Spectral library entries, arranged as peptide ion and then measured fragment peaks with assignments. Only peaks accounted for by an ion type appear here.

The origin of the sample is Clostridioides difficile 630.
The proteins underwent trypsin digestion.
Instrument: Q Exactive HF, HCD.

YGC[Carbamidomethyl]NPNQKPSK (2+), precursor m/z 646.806
129.102 25 y1-H2O+
133.043 56 Imm-C(cam)
136.076 74 Imm-Y
147.113 16 y1+
193.097 12 a2+
212.103 12 int(NP)
218.059 13 int(GC[Carbamidomethyl])
221.093 25 b2+
234.146 19 y2+
243.109 8 int(NQ)
275.080 24 int(C[Carbamidomethyl]N)
313.187 9 y3-H2O+
331.198 83 y3+
332.101 8 int(GC[Carbamidomethyl]N)
340.161 31 int(PNQ)
353.129 8 a3+
381.124 34 b3+
399.727 8 y7++
459.294 21 y4+
468.255 28 int(PNQK)
495.166 9 b4+
536.763 11 y9++
565.274 16 y10++
701.393 10 y6+
781.422 13 y7-NH3+
798.448 100 y7+
895.469 10 y8-NH3+
912.489 30 y8+
1072.519 8 y9+
1129.536 14 y10+
Conf.: very high

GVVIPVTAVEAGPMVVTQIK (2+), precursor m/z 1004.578
129.103 31 a2+
157.097 16 b2+
169.134 7 int(PV-CO)
183.149 5 int(IP-CO)
197.128 6 int(PV)
211.144 21 int(IP)
242.186 13 y2-H2O+
256.166 100 b3+
280.165 6 int(PVT-H2O)
298.175 14 int(PVT)
369.210 6 int(PVTA)
468.279 5 int(PVTAV)
489.301 13 y4+
588.369 12 y5+
597.326 4 int(PVTAVE)
915.534 18 y8+
972.559 30 y9+
1043.599 22 y10+
1172.634 25 y11+
1271.699 17 y12+
1342.745 7 y13+
1443.787 13 y14+
1639.911 46 y16+
Conf.: very high

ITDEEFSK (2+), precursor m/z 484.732
120.081 14 Imm-F
129.103 91 y1-H2O+
130.087 20 y1-NH3+
147.113 31 y1+
187.144 46 a2+
215.139 27 b2+
216.135 6 y2-H2O+
217.082 14 int(TD)
234.145 38 y2+
235.108 11 int(FS)
245.077 17 int(DE)
259.093 5 int(EE)
346.126 11 int(TDE)
374.119 15 int(DEE)
381.212 40 y3+
475.170 19 int(TDEE)
492.245 5 y4-H2O+
510.258 21 y4+
621.284 5 y5-H2O+
639.301 24 y5+
754.325 72 y6+
837.362 14 y7-H2O+
855.374 100 y7+
Conf.: very high

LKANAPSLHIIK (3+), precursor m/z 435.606
110.072 26 Imm-H
129.102 100 y1-H2O+
130.087 12 y1-NH3+
147.113 17 y1+
242.186 5 b2+
257.124 6 int(ANA)
260.197 8 y2+
338.182 6 int(SLH)
364.235 5 int(LHI)
373.281 6 y3+
404.258 13 y7++
510.340 8 y4+
548.321 12 int(PSLHI)
623.425 5 y5+
661.404 5 int(PSLHII)
710.457 12 y6+
807.510 27 y7+
878.540 5 y8+
Conf.: very high